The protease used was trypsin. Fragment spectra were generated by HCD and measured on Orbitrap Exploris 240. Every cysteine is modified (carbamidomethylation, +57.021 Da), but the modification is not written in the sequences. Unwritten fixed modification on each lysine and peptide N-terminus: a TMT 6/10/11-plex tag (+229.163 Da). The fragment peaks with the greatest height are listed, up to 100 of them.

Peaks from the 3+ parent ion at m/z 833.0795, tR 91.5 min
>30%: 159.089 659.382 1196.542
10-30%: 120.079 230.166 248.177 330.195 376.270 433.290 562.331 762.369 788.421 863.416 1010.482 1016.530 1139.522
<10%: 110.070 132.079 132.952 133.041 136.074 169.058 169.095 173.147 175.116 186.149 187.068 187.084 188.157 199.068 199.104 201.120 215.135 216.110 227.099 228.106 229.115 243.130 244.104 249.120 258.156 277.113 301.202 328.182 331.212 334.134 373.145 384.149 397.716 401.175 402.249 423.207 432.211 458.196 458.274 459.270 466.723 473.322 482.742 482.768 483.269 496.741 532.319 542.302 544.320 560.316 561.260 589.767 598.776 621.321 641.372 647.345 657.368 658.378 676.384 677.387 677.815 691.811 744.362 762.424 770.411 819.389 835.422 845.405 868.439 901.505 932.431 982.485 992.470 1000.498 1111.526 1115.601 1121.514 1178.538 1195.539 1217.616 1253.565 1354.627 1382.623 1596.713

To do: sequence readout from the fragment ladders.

The precursor is at m/z 833.0795, its charge is 3+, and its neutral mass is 2496.217 Da.

y fragments, read from the C-terminus, starting with one water and one proton (19.018):
y1 376.270: +357.252 = K(+229.16)
y2 433.290: +57.020 = G
y3 562.331: +129.041 = E
y4 659.382: +97.051 = P
y5 788.421: +129.039 = E
y6 901.505: +113.084 = L/I
y7 1016.530: +115.025 = D
y8 1115.601: +99.071 = V
Going from the last y ion to the whole peptide (MH+): 1381.62 = an unassigned stretch

b ions: N-terminus first, starting mass one proton (1.007):
b1 331.212: +330.205 = T with the terminal +229.16
b2 402.249: +71.037 = A
b3 459.270: +57.021 = G
b4 560.316: +101.046 = T
b5 647.345: +87.029 = S
b6 762.369: +115.024 = D
b7 863.416: +101.047 = T
b8 1010.482: +147.066 = F
b9 1139.522: +129.040 = E
b10 1196.542: +57.020 = G
b11 1382.623: +186.081 = W
b13 1596.713: +214.090 = a gap that may be D + V (this step gives no order)

TAGTSDTFEGWVDLEPEGK matches; calculated mass 2496.243 Da. These steps cannot tell L from I.

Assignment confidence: 99%
Ions assigned:
376.270	y1
433.290	y2
562.331	y3
659.382	y4
330.195	y4++
788.421	y5
901.505	y6
1016.530	y7
1115.601	y8
331.212	b1
402.249	b2
459.270	b3
560.316	b4
647.345	b5
762.369	b6
863.416	b7
1010.482	b8
1139.522	b9
1196.542	b10
1382.623	b11
1596.713	b13
544.320	y3-H2O
641.372	y4-H2O
770.411	y5-H2O
542.302	b4-H2O
744.362	b6-H2O
845.405	b7-H2O
992.470	b8-H2O
1121.514	b9-H2O
1178.538	b10-H2O
532.319	a4
835.422	a7
982.485	a8
1111.526	a9
1354.627	a11
169.058	EG-H2O internal
187.068	EG internal
199.104	EP-CO internal
201.120	DL-CO internal
215.135	LE-CO internal
216.110	GW-CO internal
227.099	EP internal
229.115	DL internal
243.130	LE internal
244.104	GW internal
249.120	TF internal
277.113	FE internal
328.182	VDL internal
334.134	FEG internal
373.145	EGW internal
401.175	WVD internal
458.196	GWVD internal
120.079	Imm-F
159.089	Imm-W
230.166	whole tag